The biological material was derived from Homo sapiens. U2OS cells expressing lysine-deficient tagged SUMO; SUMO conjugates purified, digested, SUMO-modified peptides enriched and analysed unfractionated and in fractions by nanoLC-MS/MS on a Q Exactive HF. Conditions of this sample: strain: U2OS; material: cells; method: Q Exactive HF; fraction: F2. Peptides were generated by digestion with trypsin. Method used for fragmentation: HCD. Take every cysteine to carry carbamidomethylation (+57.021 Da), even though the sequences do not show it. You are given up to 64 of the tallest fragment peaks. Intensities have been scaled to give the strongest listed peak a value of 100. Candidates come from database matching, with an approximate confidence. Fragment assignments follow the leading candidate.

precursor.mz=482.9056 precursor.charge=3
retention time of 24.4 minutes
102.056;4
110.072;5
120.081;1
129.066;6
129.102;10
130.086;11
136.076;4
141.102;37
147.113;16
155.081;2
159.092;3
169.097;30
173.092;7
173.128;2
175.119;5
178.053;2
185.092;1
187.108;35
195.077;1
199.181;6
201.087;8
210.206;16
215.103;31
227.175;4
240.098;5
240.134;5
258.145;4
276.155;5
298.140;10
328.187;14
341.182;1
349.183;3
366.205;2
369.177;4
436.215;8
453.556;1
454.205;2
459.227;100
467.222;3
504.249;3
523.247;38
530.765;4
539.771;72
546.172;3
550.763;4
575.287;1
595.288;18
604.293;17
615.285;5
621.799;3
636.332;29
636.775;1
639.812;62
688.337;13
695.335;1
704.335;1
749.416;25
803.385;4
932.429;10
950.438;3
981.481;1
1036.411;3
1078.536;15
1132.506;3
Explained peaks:
147.113 y1 +K
276.155 y2 +E
504.249 y4 +PM
575.287 y5 +A
981.481 y8 +SYR
1078.536 y9 +P
539.771 y9(2+)
604.293 y10(2+) +E
639.812 y11(2+) +A
688.337 y12(2+) +P
459.227 y12(3+)
169.097 b2 +AP
240.134 b3 +A
369.177 b4 +E
129.102 y1-H2O
130.086 y1-NH3
258.145 y2-H2O
530.765 y9-H2O(2+)
595.288 y10-H2O(2+)
141.102 a2
341.182 a4
173.092 int AE-CO
185.092 int PS
201.087 int AE
298.140 int PAE
102.056 imm. E
136.076 imm. Y
Proposed peptide: APAEPSYRAPMEK
Confidence in the match: secure, 99%
Modified residues: none
Elemental formula: C63H99N17O20S
Monoisotopic mass: 1445.6973 Da
Intensity explained: 61%
Protein's organism: Homo sapiens